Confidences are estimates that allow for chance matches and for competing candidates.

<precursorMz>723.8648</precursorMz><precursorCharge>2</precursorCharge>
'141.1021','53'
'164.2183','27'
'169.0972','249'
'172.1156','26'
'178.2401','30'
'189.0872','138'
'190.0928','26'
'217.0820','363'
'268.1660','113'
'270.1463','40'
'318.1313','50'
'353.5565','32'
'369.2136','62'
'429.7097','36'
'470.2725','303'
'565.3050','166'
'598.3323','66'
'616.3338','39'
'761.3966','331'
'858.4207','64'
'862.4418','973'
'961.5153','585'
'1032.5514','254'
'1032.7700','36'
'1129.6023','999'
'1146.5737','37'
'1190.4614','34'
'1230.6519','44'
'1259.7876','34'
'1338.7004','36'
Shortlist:
#1 SETPAVTYQPTPR 0.99
Calculated mass: 1445.7151 Da; Precursor mass error: -0.0 ppm; Bond coverage: 8 of 12; From protein: RNA exonuclease 1 homolog (LOC113499688, A0A7E5W732); Precursor neutral mass: 1445.715 Da
Fragment annotation: int(PA-CO) 141.1021; int(PA) 169.0972; a2 189.0872; a2 M+1 190.0928; b2 217.0820; int(PAV) 268.1660; int(TPA) 270.1463; b3 318.1313; int(TPAV) 369.2136; y4 470.2725; y10++ 565.3050; y5 598.3323; y6 761.3966; y7 862.4418; y8 961.5153; y9 1032.5514; y10 1129.6023; y11 1230.6519

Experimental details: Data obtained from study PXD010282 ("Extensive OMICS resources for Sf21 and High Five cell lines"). The study covers Spodoptera frugiperda and Trichoplusia ni. Recorded for this sample: strain: High Five; material: cells; extract: tryptic peptides, high pH reversed-phase prefractionated; method: MaxQuant Andromeda peak list, HCD FTMS. Digestion enzyme: trypsin. Where isotope peaks gave a fragment's charge, it was converted to its singly charged m/z.